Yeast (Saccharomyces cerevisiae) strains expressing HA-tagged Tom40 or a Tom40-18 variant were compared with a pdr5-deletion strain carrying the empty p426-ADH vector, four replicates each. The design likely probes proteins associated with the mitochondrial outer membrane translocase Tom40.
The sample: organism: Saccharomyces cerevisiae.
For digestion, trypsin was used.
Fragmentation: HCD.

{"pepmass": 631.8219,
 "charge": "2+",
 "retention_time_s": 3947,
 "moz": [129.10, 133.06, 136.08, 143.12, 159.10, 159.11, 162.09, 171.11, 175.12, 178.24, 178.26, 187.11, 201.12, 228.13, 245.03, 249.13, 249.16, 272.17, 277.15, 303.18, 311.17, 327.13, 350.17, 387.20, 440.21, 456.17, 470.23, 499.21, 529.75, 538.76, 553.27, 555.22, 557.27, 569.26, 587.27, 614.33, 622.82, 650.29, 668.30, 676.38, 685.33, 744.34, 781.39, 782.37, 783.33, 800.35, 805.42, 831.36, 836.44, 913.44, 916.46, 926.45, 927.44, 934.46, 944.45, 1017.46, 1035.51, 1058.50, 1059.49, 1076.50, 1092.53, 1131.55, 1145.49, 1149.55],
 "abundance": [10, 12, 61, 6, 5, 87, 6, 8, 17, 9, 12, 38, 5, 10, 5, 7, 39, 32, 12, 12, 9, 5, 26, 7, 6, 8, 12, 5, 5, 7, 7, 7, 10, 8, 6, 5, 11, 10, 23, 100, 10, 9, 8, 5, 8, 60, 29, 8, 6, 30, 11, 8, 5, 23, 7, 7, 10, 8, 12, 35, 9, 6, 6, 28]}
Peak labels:
676.38: y5
136.08: imm. Y
805.42: y6
1149.55: y10
934.46: y7
175.12: y1
303.18: y2
622.82: precursor-H2O²⁺
916.46: y7-H2O
1035.51: y8
228.13: b3
311.17: b4-H2O
1092.53: y9
171.11: b2
569.26: b6-H2O
440.21: b5-H2O
1131.55: y10-H2O
587.27: b6
143.12: a2
Interpretation: LGGTEEPYIQR - 0.99
Modified residues: none
Molecular formula: C55H87N15O19
Mass error: -0.8 ppm
Matched intensity: 36%
Backbone bonds with an ion: 8 of 10
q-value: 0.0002
Stretches of unproven order: P7-I9